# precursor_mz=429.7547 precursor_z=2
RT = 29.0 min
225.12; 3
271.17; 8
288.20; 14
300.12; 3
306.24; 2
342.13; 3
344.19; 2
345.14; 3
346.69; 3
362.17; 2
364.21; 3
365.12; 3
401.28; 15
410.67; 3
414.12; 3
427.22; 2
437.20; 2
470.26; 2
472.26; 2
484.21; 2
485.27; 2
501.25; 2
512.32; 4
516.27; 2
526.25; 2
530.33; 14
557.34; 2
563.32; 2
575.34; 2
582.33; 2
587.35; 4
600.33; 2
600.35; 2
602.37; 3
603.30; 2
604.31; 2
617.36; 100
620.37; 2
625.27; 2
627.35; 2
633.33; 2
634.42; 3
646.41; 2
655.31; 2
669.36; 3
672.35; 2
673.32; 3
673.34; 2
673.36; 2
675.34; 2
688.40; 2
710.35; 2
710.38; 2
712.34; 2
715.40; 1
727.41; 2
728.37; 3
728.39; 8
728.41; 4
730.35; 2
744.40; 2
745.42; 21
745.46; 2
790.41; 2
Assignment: LQSEILR
Chance of being right: 0.99
Monoisotopic mass: 857.4971 Da
Precursor error: -2.6 ppm
Observed mass: 857.495 Da
Peak labels: {"288.20": "y2", "530.33": "y4", "617.36": "y5", "745.42": "y6", "271.17": "y2-NH3", "512.32": "y4-H2O", "600.33": "y5-NH3", "727.41": "y6-H2O", "728.39": "y6-NH3", "364.21": "y6-H2O++"}

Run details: The sample originates from Flavobacterium johnsoniae. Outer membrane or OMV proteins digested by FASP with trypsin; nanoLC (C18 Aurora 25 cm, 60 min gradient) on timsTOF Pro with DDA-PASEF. Recorded for this sample: medium: CYE medium. Enzyme: trypsin. Mass spectrometer used: timsTOF Pro.